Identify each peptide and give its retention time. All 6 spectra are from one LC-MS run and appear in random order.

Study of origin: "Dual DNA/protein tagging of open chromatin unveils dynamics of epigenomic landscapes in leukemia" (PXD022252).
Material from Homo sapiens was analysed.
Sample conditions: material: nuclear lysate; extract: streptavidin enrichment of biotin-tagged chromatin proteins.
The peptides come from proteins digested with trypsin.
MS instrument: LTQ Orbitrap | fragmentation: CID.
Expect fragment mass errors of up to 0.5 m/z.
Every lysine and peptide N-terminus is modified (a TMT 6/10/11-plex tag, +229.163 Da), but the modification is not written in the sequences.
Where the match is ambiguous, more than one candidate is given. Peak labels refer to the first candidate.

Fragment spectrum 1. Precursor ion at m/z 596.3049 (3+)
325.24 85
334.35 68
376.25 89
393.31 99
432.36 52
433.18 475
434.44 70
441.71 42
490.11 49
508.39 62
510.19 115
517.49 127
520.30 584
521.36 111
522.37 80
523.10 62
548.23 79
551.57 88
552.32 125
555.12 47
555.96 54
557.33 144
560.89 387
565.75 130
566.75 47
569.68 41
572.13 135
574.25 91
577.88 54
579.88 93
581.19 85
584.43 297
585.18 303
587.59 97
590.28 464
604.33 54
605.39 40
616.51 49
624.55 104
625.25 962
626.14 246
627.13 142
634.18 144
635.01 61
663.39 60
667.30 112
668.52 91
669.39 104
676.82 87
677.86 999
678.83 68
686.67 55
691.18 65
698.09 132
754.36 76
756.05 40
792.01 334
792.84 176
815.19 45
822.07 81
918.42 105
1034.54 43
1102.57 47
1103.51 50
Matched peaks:
376.25 y1+ +K
433.18 y2+ +G
520.30 y3+ +S
667.30 y4+ +F
334.35 y4++
754.36 y5+ +S
441.71 y6++ +Q
698.09 y11++
393.31 b1+ +Y
517.49 b7++
560.89 b8++ +S
634.18 b9++ +F
677.86 b10++ +S
625.25 b9-H2O++
590.28 parent-H2O+++
521.36 y3+ isotope
Rank 1: YPGENDQSFSGK, probability 99%
RT (min): 17.4

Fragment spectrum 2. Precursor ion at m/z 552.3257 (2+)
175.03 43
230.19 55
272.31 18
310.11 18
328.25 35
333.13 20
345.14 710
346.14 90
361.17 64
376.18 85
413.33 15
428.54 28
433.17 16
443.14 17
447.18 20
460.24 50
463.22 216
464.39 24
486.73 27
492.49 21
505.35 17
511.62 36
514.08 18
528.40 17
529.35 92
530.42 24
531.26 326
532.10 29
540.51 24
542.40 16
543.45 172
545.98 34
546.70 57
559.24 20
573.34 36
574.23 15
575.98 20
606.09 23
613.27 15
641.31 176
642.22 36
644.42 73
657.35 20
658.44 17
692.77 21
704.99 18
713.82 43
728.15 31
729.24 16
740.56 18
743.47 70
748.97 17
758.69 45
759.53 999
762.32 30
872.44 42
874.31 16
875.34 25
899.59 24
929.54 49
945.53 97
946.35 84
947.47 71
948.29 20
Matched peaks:
175.03 y1+ +R
345.14 y3+ +LG
531.26 y5+ +AD
743.47 y7+ +VL
361.17 b1+ +M
573.34 b3+ +VL
759.53 b5+ +AD
872.44 b6+ +L
929.54 b7+ +G
328.25 y3-NH3+
543.45 parent-H2O++
532.10 y5+ isotope
574.23 b3+ isotope
Rank 1: MVLADLGR, probability 99%
RT (min): 41.1

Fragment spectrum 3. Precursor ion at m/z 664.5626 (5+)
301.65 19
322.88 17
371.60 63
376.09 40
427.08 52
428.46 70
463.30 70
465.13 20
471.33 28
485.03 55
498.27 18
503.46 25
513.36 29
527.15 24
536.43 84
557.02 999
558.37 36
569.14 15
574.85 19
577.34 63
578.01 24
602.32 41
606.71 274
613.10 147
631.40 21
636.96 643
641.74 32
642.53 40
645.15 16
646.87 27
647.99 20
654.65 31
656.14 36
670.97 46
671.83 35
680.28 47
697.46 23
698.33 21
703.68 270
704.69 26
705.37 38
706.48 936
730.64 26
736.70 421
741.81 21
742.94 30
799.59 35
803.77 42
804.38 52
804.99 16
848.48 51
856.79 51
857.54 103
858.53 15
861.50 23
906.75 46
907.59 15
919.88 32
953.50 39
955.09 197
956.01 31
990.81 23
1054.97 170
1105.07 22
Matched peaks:
602.32 y3+ +PEK
557.02 y7++
606.71 y8++ +V
799.59 y12++
636.96 y15+++ +PVD
861.50 b12++
1054.97 b16++
Rank 1: GKPNIGQEQPVDDAAEVPQREPEK, probability 99%
RT (min): 26.8

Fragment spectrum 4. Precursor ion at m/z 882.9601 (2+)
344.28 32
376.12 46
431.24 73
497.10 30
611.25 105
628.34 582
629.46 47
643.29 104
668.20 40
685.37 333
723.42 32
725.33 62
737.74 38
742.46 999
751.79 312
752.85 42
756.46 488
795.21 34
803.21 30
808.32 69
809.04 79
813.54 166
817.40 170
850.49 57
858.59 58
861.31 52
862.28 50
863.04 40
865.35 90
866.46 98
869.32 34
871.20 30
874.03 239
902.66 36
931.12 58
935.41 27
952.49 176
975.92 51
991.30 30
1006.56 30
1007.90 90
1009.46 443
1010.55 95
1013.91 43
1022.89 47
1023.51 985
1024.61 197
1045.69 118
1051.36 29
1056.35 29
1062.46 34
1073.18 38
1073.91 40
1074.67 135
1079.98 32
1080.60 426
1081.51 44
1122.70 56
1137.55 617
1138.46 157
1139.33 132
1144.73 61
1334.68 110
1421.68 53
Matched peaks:
628.34 y6+
685.37 y7+ +G
742.46 y8+ +G
952.49 y10+ +PI
1009.46 y11+ +G
1122.70 y12+ +L
1334.68 y14+ +PD
1421.68 y15+ +S
344.28 b1+ +N
431.24 b2+ +S
643.29 b4+ +PD
756.46 b5+ +L
813.54 b6+ +G
1023.51 b8+ +PI
1080.60 b9+ +G
1137.55 b10+ +G
611.25 y6-NH3+
725.33 y8-NH3+
935.41 y10-NH3+
1006.56 b8-NH3+
874.03 parent-H2O++
629.46 y6+ isotope
1010.55 y11+ isotope
1024.61 b8+ isotope
1081.51 b9+ isotope
1138.46 b10+ isotope
Rank 1: NSPDLGPIGGPPNGML, probability 99%
RT (min): 67.4

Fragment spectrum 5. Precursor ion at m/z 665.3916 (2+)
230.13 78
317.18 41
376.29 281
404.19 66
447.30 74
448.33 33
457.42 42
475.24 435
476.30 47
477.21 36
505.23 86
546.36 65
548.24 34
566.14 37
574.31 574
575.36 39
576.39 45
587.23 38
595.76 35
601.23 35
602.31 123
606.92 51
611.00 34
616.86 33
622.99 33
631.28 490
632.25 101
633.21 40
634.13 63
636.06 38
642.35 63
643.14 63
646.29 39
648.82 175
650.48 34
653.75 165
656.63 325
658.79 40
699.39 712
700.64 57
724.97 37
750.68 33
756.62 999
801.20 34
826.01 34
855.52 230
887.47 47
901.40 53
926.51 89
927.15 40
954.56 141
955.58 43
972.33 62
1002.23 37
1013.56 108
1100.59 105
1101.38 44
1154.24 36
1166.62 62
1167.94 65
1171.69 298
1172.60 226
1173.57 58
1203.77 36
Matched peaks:
376.29 y1+ +K
505.23 y2+ +E
602.31 y3+ +P
699.39 y4+ +P
756.62 y5+ +G
855.52 y6+ +V
926.51 y7+ +A
1013.56 y8+ +S
317.18 b1+ +S
404.19 b2+ +S
475.24 b3+ +A
574.31 b4+ +V
631.28 b5+ +G
954.56 b8+ +PPE
447.30 a3+
546.36 a4+
656.63 parent-H2O++
476.30 b3+ isotope
575.36 b4+ isotope
632.25 b5+ isotope
955.58 b8+ isotope
Rank 1: SSAVGPPEK, probability 99%
RT (min): 10.1

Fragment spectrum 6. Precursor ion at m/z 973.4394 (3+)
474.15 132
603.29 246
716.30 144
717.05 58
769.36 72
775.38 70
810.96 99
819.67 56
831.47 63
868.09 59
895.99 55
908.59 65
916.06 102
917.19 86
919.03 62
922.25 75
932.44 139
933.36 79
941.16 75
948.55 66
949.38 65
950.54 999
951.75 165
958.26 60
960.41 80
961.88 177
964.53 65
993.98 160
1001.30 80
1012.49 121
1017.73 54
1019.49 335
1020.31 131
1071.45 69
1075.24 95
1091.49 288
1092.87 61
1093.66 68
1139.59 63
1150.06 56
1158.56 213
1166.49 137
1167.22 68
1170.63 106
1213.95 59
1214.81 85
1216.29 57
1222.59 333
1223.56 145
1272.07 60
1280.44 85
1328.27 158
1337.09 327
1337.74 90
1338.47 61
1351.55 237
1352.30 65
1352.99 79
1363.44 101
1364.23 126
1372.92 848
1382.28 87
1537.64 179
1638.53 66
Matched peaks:
474.15 y4+
603.29 y5+ +E
716.30 y6+ +I
932.44 y8+ +SE
1019.49 y9+ +S
1166.49 y10+ +F
831.47 b5+
960.41 b6+ +E
1091.49 b7+ +M
1222.59 b8+ +M
1351.55 b9+ +E
1537.64 b11+ +GE
769.36 b11++
950.54 b14++ +TNF
993.98 b15++ +S
1158.56 b18++ +SEI
1280.44 b20++ +ED
1337.09 b21++ +L
1372.92 b22++ +A
775.38 y14-H2O++
810.96 b12-H2O++
1328.27 b21-H2O++
933.36 y8+ isotope
1020.31 y9+ isotope
1223.56 b8+ isotope
Rank 1: TLEEEEMMEGETNFSSEIEDLAR, probability 99%
RT (min): 79.1